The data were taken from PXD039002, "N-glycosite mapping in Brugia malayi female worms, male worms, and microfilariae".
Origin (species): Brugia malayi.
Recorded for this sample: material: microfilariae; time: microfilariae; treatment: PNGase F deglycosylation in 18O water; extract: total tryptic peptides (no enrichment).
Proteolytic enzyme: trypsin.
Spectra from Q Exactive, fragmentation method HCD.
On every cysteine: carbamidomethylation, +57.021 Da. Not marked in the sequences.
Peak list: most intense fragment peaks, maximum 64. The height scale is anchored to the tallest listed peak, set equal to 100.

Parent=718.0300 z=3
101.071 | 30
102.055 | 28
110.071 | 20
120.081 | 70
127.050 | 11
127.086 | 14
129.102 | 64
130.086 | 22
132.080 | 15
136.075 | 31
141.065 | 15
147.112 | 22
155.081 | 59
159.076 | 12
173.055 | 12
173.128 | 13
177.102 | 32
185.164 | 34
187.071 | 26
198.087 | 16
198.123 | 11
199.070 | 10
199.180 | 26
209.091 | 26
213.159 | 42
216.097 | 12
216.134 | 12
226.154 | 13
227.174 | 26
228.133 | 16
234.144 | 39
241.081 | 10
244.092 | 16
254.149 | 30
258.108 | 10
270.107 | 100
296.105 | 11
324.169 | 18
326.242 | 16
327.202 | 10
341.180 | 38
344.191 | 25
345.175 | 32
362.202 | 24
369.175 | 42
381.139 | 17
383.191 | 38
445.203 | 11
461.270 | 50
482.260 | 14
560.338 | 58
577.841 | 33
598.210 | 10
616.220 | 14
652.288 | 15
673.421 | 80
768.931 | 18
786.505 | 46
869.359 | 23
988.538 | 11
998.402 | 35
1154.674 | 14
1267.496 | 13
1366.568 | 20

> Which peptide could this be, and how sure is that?
GEGDQEPGVEPGDVIIVVQSK
Confidence: 0.99

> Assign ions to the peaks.
101.071 [Q immonium], 102.055 [E immonium], 129.102 [y1-H2O], 130.086 [y1-NH3], 147.112 [y1], 159.076 [a2], 187.071 [b2], 216.097 [a3], 216.134 [y2-H2O], 234.144 [y2], 244.092 [b3], 254.149 [int PGV], 270.107 [int PGD], 326.242 [int VII], 327.202 [int VVQ], 344.191 [y3-H2O], 345.175 [y3-NH3], 362.202 [y3], 369.175 [int PGDV], 383.191 [int EPGV], 461.270 [y4], 482.260 [int PGDVI], 560.338 [y5], 577.841 [y11^2+], 598.210 [b6-H2O], 616.220 [b6], 673.421 [y6], 768.931 [y15^2+], 786.505 [y7], 869.359 [b9], 998.402 [b10], 1154.674 [y11], 1267.496 [b13], 1366.568 [b14]

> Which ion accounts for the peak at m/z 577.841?
The peak at m/z 577.841 belongs to y11^2+, i.e. the last 11 residues (PGDVIIVVQSK), charge 2+.

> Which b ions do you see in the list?
b2, b3, b6, b9, b10, b13 and b14.

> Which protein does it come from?
DnaJ protein, putative (Bma-dnj-19, A0A4E9FHB4), residues 247 to 267.